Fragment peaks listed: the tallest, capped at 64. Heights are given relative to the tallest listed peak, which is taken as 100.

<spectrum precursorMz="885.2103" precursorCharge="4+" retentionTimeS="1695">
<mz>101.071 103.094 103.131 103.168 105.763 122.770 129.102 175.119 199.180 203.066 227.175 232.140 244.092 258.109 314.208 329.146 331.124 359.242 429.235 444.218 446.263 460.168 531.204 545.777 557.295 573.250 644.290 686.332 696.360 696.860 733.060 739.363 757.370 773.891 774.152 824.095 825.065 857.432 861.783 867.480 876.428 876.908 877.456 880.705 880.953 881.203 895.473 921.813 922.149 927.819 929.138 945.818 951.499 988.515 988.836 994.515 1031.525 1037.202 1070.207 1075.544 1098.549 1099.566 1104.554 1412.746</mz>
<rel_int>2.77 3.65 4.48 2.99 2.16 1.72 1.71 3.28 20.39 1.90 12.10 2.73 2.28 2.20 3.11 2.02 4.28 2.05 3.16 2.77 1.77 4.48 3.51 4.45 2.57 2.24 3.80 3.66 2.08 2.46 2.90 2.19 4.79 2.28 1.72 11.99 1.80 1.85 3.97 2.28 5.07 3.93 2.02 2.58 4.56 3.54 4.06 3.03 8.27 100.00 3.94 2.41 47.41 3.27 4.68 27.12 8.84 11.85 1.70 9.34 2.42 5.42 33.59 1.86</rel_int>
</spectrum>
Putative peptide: LLSDQEAPTLGTDAYRLTVTPQGAHLASGGREGR
ID confidence: 0.90
Mods: none
Formula: C150H245N47O52
Theoretical neutral mass: 3536.7972 Da
Precursor mass error: +4.2 ppm
Intensity explained: 78%
Cleavages seen: 14 of 33
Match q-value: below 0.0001
Protein: beta-N-acetylhexosaminidase (Amuc_2019, B2UP58)
Residues: 58-91
Species: Akkermansia muciniphila
Precursor neutral mass: 3536.812 Da
Marked peaks: 101.071: immonium Q | 175.119: y1 | 199.180: a2 | 203.066: SD internal | 227.175: b2 | 232.140: y2 | 244.092: DQ internal | 258.109: QE internal | 314.208: b3 | 329.146: QEA internal | 331.124: SDQ internal | 429.235: b4 | 460.168: SDQE internal | 557.295: b5 | 686.332: b6 | 696.860: y14²⁺ | 733.060: y21³⁺ | 739.363: b7-H2O | 757.370: b7 | 824.095: y24³⁺ | 857.432: b16-H2O²⁺ | 861.783: y25³⁺ | 880.705: parent-H2O⁴⁺ | 880.953: parent-NH3⁴⁺ | 881.203: parent-NH3⁴⁺ M+1 | 895.473: y26³⁺ | 927.819: y27³⁺ | 951.499: y28³⁺ | 988.836: b29³⁺ | 994.515: y29³⁺ | 1037.202: y30³⁺ | 1075.544: y31³⁺ | 1104.554: y32³⁺

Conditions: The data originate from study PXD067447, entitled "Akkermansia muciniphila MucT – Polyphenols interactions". Taxon: Akkermansia muciniphila ATCC BAA-835. Experimental condition: strain: MucT (ATCC BAA-835); material: cells; medium: basal medium; treatment: vehicle control; time: 21 h. Protein cleavage by trypsin. Peptides were fragmented with HCD and the spectra were recorded on Orbitrap Exploris 480.